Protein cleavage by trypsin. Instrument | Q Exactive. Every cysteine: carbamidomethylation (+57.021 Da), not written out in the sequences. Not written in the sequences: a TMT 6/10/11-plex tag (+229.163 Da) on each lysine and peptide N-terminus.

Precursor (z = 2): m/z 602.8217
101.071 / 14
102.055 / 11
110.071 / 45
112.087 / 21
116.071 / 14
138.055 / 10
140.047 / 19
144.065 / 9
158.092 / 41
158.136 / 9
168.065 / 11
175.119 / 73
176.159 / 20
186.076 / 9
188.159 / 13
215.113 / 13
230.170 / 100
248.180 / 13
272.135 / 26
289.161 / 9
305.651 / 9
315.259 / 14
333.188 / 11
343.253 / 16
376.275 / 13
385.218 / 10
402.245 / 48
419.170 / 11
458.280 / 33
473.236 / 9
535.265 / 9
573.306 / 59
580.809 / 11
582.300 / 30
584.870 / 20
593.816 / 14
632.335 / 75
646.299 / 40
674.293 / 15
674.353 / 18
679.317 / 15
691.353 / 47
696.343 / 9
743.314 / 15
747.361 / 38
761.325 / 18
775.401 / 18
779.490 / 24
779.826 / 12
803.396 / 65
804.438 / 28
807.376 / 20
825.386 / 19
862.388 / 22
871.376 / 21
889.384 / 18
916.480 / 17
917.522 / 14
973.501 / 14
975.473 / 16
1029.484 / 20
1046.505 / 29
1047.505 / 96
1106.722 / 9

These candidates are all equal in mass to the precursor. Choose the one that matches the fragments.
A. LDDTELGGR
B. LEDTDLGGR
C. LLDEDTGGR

Choose A, LDDTELGGR.

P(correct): 99%
Fragment annotation:
immonium E: 102.06
immonium R-NH3: 112.09
y1-NH3: 158.09
y1: 175.12
y2-NH3: 215.11
whole tag: 230.17
y3-NH3: 272.14
y3: 289.16
a1: 315.26
b1: 343.25
y4-NH3: 385.22
y4: 402.25
b2: 458.28
b3: 573.31
p-H2O 2+: 593.82
y6: 632.34
b4: 674.35
y7: 747.36
a5: 775.40
b5: 803.40
y8: 862.39
b6: 916.48
b7: 973.50